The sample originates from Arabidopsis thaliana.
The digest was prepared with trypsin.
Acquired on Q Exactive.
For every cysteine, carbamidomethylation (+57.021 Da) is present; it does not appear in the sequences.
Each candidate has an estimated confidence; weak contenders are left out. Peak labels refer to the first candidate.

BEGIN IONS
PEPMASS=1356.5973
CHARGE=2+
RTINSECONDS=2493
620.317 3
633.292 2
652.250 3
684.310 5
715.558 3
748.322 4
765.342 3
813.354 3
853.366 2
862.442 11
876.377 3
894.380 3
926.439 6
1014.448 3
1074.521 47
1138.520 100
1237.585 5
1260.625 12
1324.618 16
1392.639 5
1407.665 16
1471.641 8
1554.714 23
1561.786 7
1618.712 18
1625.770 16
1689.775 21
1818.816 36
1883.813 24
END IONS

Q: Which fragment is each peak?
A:
y5: 684.310
y6 +E: 813.354
y7 +L: 926.439
y9 +PD: 1138.520
y10 +V: 1237.585
y11 +S: 1324.618
y12 +M[Oxidation]: 1471.641
y13 +F: 1618.712
y14 +A: 1689.775
y15 +E: 1818.816
b6: 652.250
b7 +L: 765.342
b8 +E: 894.380
y5-CH4SO: 620.317
y7-CH4SO: 862.442
y9-CH4SO: 1074.521
y11-CH4SO: 1260.625
y13-CH4SO: 1554.714
b7-NH3: 748.322
b8-H2O: 876.377

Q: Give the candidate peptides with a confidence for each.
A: FDSSTNLEEAFM[Oxidation]SVPDLETM[Oxidation]NFR, confident, 99%

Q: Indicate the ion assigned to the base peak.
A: The ion observed at m/z 1138.520 is y9. It represents the last 9 residues (PDLETMNFR), charge 1+.